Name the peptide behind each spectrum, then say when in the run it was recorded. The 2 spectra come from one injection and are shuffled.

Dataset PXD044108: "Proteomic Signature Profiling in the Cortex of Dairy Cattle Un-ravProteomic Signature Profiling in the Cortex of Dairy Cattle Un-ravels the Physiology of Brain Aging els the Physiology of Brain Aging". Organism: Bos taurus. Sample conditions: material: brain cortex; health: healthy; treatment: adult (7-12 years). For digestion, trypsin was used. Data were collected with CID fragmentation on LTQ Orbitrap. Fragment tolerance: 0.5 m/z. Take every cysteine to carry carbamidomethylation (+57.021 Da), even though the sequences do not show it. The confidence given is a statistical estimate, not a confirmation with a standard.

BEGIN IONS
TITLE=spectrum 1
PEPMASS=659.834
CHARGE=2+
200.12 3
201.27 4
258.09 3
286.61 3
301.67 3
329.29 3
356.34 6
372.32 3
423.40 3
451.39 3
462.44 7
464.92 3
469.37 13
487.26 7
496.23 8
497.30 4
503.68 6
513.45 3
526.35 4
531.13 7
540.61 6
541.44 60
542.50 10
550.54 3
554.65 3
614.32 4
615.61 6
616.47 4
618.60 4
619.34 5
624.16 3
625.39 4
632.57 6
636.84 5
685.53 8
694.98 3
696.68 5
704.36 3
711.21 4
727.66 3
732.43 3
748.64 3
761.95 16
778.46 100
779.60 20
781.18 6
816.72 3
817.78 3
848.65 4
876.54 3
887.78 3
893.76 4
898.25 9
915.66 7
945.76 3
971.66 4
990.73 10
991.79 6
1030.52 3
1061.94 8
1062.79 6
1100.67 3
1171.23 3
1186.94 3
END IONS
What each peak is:
m/z 503.68: y4
m/z 778.46: y7
m/z 990.73: y9
m/z 496.23: y9(2+)
m/z 329.29: b3
m/z 541.44: b5
m/z 685.53: b7
m/z 816.72: b8
m/z 915.66: b9
m/z 876.54: y8-NH3
m/z 513.45: a5
m/z 542.50: b5+i
m/z 779.60: y7+i
m/z 991.79: y9+i
What it could be:
- TRAPDGSMVTQR | 99%
Retention time: 46.1 min

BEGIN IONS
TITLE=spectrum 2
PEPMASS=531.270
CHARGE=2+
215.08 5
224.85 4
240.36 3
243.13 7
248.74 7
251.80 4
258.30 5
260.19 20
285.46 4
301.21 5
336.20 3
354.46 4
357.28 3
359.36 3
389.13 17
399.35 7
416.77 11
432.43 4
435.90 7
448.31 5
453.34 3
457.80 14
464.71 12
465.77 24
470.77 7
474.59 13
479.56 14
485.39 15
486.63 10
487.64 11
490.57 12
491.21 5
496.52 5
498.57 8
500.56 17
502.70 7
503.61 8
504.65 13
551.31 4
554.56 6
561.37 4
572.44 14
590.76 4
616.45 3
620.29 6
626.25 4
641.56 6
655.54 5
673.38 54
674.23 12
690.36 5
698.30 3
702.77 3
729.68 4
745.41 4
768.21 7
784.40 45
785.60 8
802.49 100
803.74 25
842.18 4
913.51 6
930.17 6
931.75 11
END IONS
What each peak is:
m/z 301.21: y3
m/z 485.39: y5
m/z 572.44: y6
m/z 673.38: y7
m/z 802.49: y8
m/z 465.77: y9(2+)
m/z 260.19: b2
m/z 389.13: b3
m/z 913.51: y9-NH3
What it could be:
- MKETSPSGPK | 99%
Retention time: 26.8 min